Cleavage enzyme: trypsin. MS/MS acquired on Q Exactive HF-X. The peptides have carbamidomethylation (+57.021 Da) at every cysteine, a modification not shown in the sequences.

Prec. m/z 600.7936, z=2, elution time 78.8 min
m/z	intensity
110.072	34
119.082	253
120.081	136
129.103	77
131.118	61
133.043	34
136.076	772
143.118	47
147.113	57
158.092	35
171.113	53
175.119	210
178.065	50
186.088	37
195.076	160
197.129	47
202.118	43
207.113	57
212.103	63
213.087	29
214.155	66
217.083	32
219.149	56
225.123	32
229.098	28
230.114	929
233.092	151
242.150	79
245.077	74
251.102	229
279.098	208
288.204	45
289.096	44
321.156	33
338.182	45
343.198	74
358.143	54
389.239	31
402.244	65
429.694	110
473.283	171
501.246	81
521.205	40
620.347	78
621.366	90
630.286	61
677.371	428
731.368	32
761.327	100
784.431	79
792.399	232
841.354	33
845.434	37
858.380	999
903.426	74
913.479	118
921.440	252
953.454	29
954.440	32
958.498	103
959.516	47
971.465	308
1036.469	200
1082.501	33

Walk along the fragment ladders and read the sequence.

The precursor has m/z 600.7936 and charge 2+, which gives a neutral mass of 1199.573 Da.

y series | from C-terminus | start H2O + H+ (19.018):
y1 175.119: +156.101 = R
y2 338.182: +163.063 = Y
y3 501.246: +163.064 = Y
y4 630.286: +129.040 = E
y5 761.327: +131.041 = M
y6 858.380: +97.053 = P
y7 971.465: +113.085 = L/I
Spacing between the final y ion and MH+: 229.11 = a gap that may be Q + T (this step gives no order)

The b ladder begins at 1.007 (a proton) and is read from the N-terminus:
b2 230.114: +229.107 = a gap that may be Q + T (this step gives no order)
b3 343.198: +113.084 = L/I

Together the steps give [gap 229.107]LPMEYYR, with each open stretch written as its mass. Leu and Ile weigh the same, so both are written L.

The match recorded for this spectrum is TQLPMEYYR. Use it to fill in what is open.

Gap 229.107 -> TQ (229.106)
The whole peptide comes to 1199.564 Da, against 1199.573 measured.

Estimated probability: 0.90
Labelled peaks: 858.380 -> y6 | 230.114 -> b2 | 136.076 -> imm(Y) | 971.465 -> y7 | 175.119 -> y1 | 429.694 -> y6^2 | 761.327 -> y5 | 501.246 -> y3 | 242.150 -> QL internal | 343.198 -> b3 | 214.155 -> QL-28 internal | 212.103 -> b2-18 | 630.286 -> y4 | 358.143 -> PME internal | 338.182 -> y2 | 202.118 -> a2 | 521.205 -> PMEY internal | 158.092 -> y1-17 | 841.354 -> y6-17 | 321.156 -> y2-17 | 1082.501 -> y8-17 | 954.440 -> y7-17 | 953.454 -> y7-18 | 213.087 -> b2-17 | 229.098 -> PM internal